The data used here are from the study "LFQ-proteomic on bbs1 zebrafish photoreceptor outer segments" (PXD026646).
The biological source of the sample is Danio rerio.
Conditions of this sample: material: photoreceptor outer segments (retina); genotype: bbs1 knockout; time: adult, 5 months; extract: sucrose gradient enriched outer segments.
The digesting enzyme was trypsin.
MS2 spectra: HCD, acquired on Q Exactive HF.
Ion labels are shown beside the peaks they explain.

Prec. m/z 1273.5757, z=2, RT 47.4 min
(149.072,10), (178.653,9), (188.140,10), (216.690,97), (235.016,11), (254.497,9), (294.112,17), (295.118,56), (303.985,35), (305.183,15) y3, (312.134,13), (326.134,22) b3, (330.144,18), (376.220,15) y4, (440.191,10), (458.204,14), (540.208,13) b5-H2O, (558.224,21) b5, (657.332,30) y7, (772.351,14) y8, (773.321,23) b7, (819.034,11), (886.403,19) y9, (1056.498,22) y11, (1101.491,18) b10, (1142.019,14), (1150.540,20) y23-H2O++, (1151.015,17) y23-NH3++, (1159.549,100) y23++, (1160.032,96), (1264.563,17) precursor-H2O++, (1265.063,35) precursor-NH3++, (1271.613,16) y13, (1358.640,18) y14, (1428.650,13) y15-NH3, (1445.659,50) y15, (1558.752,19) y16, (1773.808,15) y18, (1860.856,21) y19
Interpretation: (+42.01)-ADPMTQSSQISSSQGLNDGHSAASK, 99%
Explained intensity: 56% | Protein's organism: Danio rerio